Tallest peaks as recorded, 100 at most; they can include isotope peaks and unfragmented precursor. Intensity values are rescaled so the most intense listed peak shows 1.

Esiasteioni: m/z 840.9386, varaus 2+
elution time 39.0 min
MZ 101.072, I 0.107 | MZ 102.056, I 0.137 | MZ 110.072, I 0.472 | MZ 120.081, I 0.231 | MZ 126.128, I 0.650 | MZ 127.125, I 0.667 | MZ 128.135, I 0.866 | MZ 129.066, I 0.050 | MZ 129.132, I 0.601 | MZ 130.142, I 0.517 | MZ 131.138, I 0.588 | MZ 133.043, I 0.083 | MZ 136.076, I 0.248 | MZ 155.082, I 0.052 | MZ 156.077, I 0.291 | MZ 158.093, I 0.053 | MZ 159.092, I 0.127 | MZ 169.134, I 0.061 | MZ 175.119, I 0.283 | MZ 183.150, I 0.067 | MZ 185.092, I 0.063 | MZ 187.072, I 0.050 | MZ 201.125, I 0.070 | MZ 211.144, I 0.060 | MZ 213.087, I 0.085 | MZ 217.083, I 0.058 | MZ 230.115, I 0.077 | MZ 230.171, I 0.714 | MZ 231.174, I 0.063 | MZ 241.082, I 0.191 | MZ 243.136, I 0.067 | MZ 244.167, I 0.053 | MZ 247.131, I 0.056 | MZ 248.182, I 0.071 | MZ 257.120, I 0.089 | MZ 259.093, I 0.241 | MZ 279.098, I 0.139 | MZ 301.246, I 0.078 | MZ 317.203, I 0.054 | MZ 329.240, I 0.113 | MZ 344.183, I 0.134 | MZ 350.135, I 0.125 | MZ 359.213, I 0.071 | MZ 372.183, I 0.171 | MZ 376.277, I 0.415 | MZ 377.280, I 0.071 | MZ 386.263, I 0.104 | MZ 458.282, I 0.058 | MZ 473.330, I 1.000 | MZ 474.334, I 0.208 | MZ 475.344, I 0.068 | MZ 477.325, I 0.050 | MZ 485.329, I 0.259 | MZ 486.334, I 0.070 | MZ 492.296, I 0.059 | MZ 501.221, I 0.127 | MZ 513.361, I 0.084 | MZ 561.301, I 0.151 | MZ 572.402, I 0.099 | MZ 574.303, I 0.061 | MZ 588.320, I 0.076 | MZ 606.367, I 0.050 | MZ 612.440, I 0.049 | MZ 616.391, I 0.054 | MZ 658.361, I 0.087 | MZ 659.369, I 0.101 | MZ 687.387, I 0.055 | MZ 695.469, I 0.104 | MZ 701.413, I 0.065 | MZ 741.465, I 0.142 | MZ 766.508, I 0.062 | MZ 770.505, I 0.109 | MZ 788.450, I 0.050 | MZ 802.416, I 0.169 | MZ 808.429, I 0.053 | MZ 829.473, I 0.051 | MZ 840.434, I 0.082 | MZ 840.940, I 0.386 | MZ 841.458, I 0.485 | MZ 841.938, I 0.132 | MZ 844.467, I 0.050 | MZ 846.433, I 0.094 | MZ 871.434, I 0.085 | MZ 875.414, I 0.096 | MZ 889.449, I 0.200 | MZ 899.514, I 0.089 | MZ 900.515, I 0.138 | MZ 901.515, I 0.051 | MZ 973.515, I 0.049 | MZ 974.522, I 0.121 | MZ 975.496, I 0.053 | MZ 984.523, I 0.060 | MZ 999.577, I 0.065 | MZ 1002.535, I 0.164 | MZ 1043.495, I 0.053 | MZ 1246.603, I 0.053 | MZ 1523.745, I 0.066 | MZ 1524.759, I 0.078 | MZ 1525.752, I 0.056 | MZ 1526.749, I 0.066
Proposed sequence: [+229.1629]-VEESGLESEGIFR, probability 0.90
Formula: C70[13C]4H118N17[15N]O26; Theoretical neutral mass: 1679.8569 Da; Error: +3.4 ppm; Matched intensity: 39%; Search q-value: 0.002; Protein: Rho GTPase-activating protein 28 (ARHGAP28, Q9P2N2); Residues: 409-421; Observed mass: 1679.863 Da
Fragment matches: 102.056: Imm-E; 120.081: Imm-F; 126.128: reporter; 127.125: reporter; 128.135: reporter; 129.132: reporter; 130.142: reporter; 131.138: reporter; 158.093: y1-NH3; 175.119: y1; 230.171: whole tag; 231.174: whole tag isotope; 301.246: a1; 329.240: b1; 458.282: b2; 492.296: y4; 840.940: precursor 2+; 844.467: b6; 973.515: b7; 1246.603: b10

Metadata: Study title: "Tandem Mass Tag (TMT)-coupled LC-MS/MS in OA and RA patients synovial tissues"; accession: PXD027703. The sample analysed here came from Homo sapiens. Sample details: run type: fraction series; material: synovial tissue; mixed groups: rheumatoid arthritis pools and osteoarthritis pools; extract: high pH reversed-phase peptide fraction. The sample was digested using trypsin. Recorded with HCD fragmentation (instrument: Q Exactive).